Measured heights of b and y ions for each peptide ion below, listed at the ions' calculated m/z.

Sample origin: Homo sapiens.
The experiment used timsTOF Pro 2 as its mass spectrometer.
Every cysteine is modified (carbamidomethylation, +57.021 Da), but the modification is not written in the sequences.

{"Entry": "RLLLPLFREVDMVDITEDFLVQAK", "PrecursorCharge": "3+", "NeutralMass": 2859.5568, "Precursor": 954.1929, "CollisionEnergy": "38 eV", "data": {"383.2765": [10000, "b3"], "445.2769": [5928, "y4"], "676.9061": [7632, "b11²⁺"], "705.4294": [3777, "y6"], "820.4564": [9185, "y7"], "849.4740": [6816, "b14²⁺"], "906.0161": [3777, "b15²⁺"], "956.5399": [6294, "b16²⁺"], "1163.6306": [9111, "y10"], "1208.6509": [4666, "b20²⁺"], "1258.1851": [3037, "b21²⁺"], "1278.6576": [3777, "y11"], "1322.2144": [5703, "b22²⁺"], "1508.7665": [4297, "y13"]}}

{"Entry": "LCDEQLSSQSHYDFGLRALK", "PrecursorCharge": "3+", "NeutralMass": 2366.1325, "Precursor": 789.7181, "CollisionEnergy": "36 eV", "data": {"274.1220": [10000, "b2"], "389.1489": [7134, "b3"], "518.1915": [6606, "b4"], "646.2501": [2690, "b5"], "653.8488": [6782, "y11²⁺"], "717.8781": [4795, "y12²⁺"], "761.3940": [7603, "y13²⁺"], "782.3226": [585, "b13²⁺"], "804.5090": [3918, "y7"], "804.9101": [7427, "y14²⁺"], "861.4521": [7427, "y15²⁺"], "925.4814": [6548, "y16²⁺"], "933.3982": [5205, "b8"], "990.0027": [5557, "y17²⁺"], "1047.5161": [9180, "y18²⁺"], "1082.5994": [2983, "y9"], "1127.5315": [4036, "y19²⁺"], "1306.6903": [1287, "y11"]}}

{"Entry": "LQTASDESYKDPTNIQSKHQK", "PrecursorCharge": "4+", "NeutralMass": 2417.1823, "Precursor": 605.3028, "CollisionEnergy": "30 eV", "data": {"540.3253": [4326, "y4"], "590.8253": [10000, "y10²⁺"], "627.3573": [7163, "y5"], "668.3068": [5317, "b12²⁺"], "755.4159": [5889, "y6"], "793.9179": [1560, "y13²⁺"], "1436.6539": [3049, "b13"]}}

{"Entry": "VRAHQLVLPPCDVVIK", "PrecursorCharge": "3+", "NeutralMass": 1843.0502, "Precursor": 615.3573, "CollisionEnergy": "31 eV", "data": {"296.6693": [5186, "b5²⁺"], "353.2114": [9678, "b6²⁺"], "402.7456": [4814, "b7²⁺"], "459.2876": [10000, "b8²⁺"], "464.2520": [4629, "y8²⁺"], "520.7941": [8564, "y9²⁺"], "592.3314": [3286, "b5"], "636.3557": [4814, "b11²⁺"], "690.8996": [5928, "y12²⁺"], "705.4155": [4861, "b6"], "759.4291": [3240, "y13²⁺"], "792.9376": [4583, "b14²⁺"], "804.4839": [1666, "b7"], "830.4440": [4675, "y7"], "849.4796": [4722, "b15²⁺"], "872.9982": [5742, "y15²⁺"], "917.5679": [2686, "b8"], "927.4968": [4028, "y8"], "1040.5809": [3611, "y9"]}}

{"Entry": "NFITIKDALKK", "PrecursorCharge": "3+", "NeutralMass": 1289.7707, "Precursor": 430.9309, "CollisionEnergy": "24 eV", "data": {"275.2078": [7729, "y2"], "375.2027": [5171, "b3"], "388.2918": [4880, "y3"], "408.2711": [7007, "y7²⁺"], "458.7949": [4155, "y8²⁺"], "459.3289": [5361, "y4"], "515.3370": [10000, "y9²⁺"], "574.3559": [4204, "y5"], "588.8712": [4927, "y10²⁺"], "589.3344": [4348, "b5"], "702.4509": [2512, "y6"], "815.5349": [2996, "y7"], "916.5826": [3479, "y8"], "1016.5775": [3721, "b9"]}}

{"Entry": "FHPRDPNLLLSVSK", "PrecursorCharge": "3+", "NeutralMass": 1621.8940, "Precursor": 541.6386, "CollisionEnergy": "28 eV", "data": {"234.1448": [1216, "y2"], "285.1346": [863, "b2"], "327.1613": [1289, "b5²⁺"], "333.2133": [1143, "y3"], "382.1874": [1175, "b3"], "420.2453": [1196, "y4"], "432.7092": [2131, "b7²⁺"], "485.8002": [977, "y9²⁺"], "489.2512": [1830, "b8²⁺"], "533.3293": [1362, "y5"], "543.3137": [1434, "y10²⁺"], "545.7933": [2661, "b9²⁺"], "602.3353": [239, "b10²⁺"], "621.3643": [1549, "y11²⁺"], "645.8513": [1570, "b11²⁺"], "646.4134": [665, "y6"], "653.3154": [634, "b5"], "669.8906": [10000, "y12²⁺"], "695.3855": [1278, "b12²⁺"], "738.4201": [1278, "y13²⁺"], "738.9016": [249, "b13²⁺"], "759.4974": [1257, "y7"], "864.4111": [1248, "b7"], "873.5404": [873, "y8"], "970.5931": [811, "y9"], "977.4952": [114, "b8"], "1090.5792": [416, "b9"]}}